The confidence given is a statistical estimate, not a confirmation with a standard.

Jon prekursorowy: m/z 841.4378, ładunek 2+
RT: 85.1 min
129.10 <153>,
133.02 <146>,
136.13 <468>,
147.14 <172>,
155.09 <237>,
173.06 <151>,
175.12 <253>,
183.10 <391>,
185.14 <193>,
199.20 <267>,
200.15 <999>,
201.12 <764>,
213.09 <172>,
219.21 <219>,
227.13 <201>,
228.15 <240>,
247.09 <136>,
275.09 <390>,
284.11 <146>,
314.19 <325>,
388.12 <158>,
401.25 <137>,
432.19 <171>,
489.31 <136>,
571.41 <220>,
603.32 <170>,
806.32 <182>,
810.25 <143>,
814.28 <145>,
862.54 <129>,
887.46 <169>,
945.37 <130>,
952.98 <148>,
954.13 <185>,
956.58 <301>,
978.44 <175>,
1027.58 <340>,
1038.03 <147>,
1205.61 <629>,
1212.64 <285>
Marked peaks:
  147.14 y1 +K
  432.19 y4 +IAT
  1205.61 y11
  603.32 y11++
  314.19 b3 +EAL
  129.10 y1-H2O
  183.10 b2-H2O
  173.06 a2
  136.13 Imm-Y
Candidate: EALYPYADDIVIATK [confident]
Monoisotopic mass: 1680.8611 Da; Matched intensity: 26%; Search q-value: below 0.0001

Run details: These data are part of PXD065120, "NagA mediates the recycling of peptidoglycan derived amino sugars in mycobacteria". Organism(s): Mycolicibacterium smegmatis. Sample details: material: whole cells; medium: Middlebrook 7H9; time: mid-exponential phase (OD600 0.8); genotype: nagA deletion mutant. The peptides come from proteins digested with trypsin. Note that the instrument was Orbitrap Fusion. Low-resolution MS/MS; allow 0.5 m/z on fragment masses.